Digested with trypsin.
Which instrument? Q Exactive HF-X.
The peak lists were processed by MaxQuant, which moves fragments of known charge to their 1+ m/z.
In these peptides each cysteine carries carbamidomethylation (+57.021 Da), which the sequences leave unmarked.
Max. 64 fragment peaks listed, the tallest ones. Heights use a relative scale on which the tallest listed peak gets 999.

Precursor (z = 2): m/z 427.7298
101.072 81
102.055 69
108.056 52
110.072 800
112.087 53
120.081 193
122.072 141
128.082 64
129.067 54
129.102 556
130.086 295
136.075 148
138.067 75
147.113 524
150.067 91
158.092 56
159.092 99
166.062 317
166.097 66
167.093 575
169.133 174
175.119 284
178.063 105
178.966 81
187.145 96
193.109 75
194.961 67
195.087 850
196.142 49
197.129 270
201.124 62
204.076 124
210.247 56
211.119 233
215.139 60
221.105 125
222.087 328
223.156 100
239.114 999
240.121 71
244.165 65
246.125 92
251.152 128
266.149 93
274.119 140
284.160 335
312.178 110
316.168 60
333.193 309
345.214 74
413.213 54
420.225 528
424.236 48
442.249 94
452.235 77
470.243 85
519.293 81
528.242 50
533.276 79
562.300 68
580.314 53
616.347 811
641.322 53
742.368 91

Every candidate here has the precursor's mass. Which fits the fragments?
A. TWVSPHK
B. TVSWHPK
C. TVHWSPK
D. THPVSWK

It's D: THPVSWK.

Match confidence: very high, 98%
Assignments: 110.072 (immonium H), 129.102 (y1-H2O), 130.086 (y1-NH3), 147.113 (y1), 159.092 (immonium W), 169.133 (PV-CO internal), 197.129 (PV internal), 211.119 (a2), 221.105 (b2-H2O), 239.114 (b2), 246.125 (SW-CO internal), 266.149 (PVS-H2O internal), 274.119 (SW internal), 284.160 (PVS internal), 316.168 (y2-NH3), 333.193 (y2), 420.225 (y3), 470.243 (PVSW internal), 519.293 (y4), 616.347 (y5)